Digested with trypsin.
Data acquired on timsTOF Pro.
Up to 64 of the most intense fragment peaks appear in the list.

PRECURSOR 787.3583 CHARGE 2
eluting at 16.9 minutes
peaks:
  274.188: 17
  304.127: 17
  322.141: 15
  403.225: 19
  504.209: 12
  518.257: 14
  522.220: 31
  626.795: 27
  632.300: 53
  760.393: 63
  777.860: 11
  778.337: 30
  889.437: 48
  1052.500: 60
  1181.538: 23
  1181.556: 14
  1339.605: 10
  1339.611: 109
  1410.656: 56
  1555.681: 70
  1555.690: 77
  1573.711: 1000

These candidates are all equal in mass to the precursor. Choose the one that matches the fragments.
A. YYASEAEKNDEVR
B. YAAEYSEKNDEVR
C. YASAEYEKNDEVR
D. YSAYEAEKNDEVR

Pick C, YASAEYEKNDEVR. Number of matched b and y ions: 7 for A, 8 for B, 13 for C and 9 for D.

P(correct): 99%
Fragment assignments: 274.19 [y2]; 304.13 [b3-H2O]; 322.14 [b3]; 403.23 [y3]; 504.21 [b5-H2O]; 518.26 [y4]; 522.22 [b5]; 626.80 [y10(2+)]; 632.30 [y5]; 760.39 [y6]; 889.44 [y7]; 1052.50 [y8]; 1181.54 [y9]; 1339.61 [y11]; 1410.66 [y12]; 1573.71 [parent]